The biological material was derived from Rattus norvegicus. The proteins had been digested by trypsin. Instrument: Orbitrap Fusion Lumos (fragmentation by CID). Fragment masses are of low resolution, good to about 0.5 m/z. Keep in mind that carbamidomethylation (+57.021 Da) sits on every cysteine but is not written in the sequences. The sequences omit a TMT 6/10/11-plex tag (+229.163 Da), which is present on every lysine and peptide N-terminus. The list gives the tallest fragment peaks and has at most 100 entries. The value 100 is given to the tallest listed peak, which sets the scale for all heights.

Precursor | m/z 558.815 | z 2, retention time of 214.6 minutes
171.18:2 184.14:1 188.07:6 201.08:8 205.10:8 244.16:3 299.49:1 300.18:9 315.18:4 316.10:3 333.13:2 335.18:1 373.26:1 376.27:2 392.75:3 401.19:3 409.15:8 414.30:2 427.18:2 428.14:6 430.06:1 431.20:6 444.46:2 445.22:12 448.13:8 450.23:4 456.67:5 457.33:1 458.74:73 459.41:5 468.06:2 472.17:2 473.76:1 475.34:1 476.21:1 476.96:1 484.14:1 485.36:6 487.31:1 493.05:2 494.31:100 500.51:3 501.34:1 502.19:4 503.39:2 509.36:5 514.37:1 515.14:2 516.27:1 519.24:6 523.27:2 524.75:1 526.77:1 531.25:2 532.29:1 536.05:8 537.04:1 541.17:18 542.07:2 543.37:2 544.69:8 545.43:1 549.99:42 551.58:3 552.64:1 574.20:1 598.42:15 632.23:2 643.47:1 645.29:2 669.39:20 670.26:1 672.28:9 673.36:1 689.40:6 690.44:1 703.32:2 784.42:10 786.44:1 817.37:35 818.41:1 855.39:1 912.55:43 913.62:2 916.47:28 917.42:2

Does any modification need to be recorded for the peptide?
The answer is no.

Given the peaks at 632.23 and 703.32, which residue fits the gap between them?
The gap comes to 71.09. The residue that fits is alanine (A), residue mass 71.04.

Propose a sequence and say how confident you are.
* LAALADQW (high)

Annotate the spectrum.
188.07 -> y1-NH3; 205.10 -> y1; 333.13 -> y2; 414.30 -> b2; 431.20 -> y3-NH3; 448.13 -> y3; 485.36 -> b3; 502.19 -> y4-NH3; 519.24 -> y4; 549.99 -> prec-H2O++; 598.42 -> b4; 632.23 -> y5; 669.39 -> b5; 670.26 -> b5 isotope; 703.32 -> y6; 784.42 -> b6; 912.55 -> b7; 913.62 -> b7 isotope

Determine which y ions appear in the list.
y1, y2, y3, y4, y5 and y6.

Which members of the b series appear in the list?
b2, b3, b4, b5, b6 and b7.

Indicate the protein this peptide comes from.
Spectrin alpha chain, non-erythrocytic 1 (Sptan1, P16086), residues 1633 to 1640; the same sequence is also encoded elsewhere (other genes: 2).